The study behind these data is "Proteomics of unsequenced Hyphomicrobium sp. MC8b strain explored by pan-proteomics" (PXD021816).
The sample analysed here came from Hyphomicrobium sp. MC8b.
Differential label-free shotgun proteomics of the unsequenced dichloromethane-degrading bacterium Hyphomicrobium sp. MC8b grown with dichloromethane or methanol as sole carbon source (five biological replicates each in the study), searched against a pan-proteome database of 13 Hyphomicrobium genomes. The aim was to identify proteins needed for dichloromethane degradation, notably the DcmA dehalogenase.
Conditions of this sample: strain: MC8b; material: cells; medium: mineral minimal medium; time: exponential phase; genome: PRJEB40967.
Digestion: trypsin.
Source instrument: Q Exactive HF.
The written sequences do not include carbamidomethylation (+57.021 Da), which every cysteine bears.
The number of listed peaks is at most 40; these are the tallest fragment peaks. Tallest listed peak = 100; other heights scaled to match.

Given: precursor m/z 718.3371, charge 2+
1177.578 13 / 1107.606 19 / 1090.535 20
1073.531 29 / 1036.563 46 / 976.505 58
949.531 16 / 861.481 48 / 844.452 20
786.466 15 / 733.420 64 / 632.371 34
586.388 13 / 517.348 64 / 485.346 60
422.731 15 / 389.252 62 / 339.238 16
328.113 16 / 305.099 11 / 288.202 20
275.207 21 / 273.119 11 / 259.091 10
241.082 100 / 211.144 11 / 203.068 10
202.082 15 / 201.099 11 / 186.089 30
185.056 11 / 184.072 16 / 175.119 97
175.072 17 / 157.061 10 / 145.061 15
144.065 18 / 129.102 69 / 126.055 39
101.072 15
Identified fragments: 101.07 [Q immonium] | 144.07 [b1] | 175.07 [int. DS-CO] | 175.12 [y1] | 184.07 [int. SN-H2O] | 185.06 [int. DS-H2O] | 202.08 [int. SN] | 203.07 [int. DS] | 241.08 [b2-H2O] | 259.09 [b2] | 288.20 [y2] | 328.11 [b3-H2O] | 389.25 [y3] | 422.73 [y7-NH3^2] | 517.35 [y4] | 632.37 [y5] | 733.42 [y6] | 844.45 [y7-NH3] | 861.48 [y7] | 976.51 [y8] | 1073.53 [y9-NH3] | 1177.58 [y10]
Peptide: (+42.01)-TDSNDQTDKTIR
Posterior probability: 99%
Modified residues: acetylation on the N-terminus; Chemical formula: C56H94N18O26; Calculated monoisotopic mass: 1434.6587 Da; Error: +0.7 ppm; Explained intensity: 63%; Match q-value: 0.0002; Residues whose order the peaks leave open: S3-N4